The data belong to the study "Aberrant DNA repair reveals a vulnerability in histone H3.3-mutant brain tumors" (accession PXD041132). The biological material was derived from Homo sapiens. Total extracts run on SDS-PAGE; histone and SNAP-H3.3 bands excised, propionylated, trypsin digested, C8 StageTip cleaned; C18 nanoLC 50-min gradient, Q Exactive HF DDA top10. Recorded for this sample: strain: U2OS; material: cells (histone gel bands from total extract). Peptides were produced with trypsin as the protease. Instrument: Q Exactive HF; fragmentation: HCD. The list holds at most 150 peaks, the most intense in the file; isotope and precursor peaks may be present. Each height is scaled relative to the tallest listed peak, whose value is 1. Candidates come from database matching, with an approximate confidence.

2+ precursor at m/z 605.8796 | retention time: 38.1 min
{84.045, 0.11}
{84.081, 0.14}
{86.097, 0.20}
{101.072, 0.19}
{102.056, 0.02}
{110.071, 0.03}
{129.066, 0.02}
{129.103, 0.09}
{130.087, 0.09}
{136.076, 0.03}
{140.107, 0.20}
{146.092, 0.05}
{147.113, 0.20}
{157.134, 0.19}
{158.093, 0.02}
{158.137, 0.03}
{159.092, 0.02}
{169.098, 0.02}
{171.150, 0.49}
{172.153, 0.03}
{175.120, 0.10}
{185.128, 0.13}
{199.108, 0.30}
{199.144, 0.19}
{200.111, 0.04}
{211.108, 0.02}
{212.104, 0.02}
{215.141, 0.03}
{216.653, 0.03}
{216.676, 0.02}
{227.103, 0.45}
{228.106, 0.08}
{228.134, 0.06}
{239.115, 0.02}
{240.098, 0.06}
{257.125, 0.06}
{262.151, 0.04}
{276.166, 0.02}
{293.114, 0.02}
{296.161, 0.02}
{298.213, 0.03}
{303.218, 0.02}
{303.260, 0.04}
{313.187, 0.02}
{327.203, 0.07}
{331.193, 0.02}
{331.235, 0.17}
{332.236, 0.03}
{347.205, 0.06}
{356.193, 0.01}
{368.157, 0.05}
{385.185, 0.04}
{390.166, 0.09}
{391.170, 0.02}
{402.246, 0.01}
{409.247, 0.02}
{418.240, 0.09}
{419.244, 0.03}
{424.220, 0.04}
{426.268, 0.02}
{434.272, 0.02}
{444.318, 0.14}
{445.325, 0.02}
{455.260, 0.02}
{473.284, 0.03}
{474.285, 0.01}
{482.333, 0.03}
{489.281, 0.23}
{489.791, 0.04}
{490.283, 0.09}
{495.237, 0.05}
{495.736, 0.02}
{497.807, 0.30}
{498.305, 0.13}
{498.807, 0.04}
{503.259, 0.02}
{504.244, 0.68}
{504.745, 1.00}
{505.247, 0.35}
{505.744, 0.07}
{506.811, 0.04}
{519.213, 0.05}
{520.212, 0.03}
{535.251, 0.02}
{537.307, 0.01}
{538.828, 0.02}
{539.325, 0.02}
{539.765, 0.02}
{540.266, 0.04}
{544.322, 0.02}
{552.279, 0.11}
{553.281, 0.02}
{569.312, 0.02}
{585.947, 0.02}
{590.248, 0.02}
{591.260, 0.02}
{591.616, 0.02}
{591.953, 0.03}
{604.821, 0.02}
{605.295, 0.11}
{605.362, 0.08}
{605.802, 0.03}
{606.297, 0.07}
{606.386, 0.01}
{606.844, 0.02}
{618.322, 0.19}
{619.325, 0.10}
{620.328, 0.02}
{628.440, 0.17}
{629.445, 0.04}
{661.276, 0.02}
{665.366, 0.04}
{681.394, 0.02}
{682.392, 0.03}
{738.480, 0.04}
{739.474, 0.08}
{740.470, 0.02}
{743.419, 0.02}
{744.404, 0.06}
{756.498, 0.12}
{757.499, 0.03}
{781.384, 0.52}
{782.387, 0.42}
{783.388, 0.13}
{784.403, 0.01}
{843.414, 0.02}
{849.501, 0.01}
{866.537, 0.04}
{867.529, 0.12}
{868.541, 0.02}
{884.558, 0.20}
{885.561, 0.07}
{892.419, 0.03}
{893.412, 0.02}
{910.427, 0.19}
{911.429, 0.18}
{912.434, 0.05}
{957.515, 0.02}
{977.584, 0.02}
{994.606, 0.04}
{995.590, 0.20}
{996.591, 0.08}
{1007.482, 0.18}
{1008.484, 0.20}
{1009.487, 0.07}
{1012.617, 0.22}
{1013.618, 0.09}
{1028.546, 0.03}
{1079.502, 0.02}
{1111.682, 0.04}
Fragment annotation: {"147.11": "y1", "331.24": "y2", "444.32": "y3", "628.44": "y4", "756.50": "y5", "884.56": "y6", "1012.62": "y7", "506.81": "y7 2+", "1111.68": "y8", "199.14": "b2", "327.20": "b3", "455.26": "b4", "129.10": "y1-H2O", "130.09": "y1-NH3", "739.47": "y5-NH3", "867.53": "y6-NH3", "434.27": "y6-NH3 2+", "995.59": "y7-NH3", "171.15": "a2", "356.19": "internal VQQ", "385.19": "internal QQQ", "426.27": "internal QK(prop)L", "482.33": "internal K(prop)LK(prop)", "84.05": "imm(Q-NH3)", "84.08": "imm(K-NH3)", "86.10": "imm(L/I)", "101.07": "imm(Q)", "172.15": "a2 iso1", "332.24": "y2 iso1", "445.33": "y3 iso1", "629.45": "y4 iso1", "757.50": "y5 iso1", "868.54": "y6-NH3 iso1", "885.56": "y6 iso1", "996.59": "y7-NH3 iso1", "1013.62": "y7 iso1"}
Sequence: VVQQQK(prop)LK(prop)K
How sure: good
Theoretical neutral mass: 1209.7445 Da | Error: +0.1 ppm | Cleavages seen: 8 of 8 | Source protein: Leydig cell tumor 10 kDa protein homolog (C19orf53, Q9UNZ5) | Position in protein: 43-51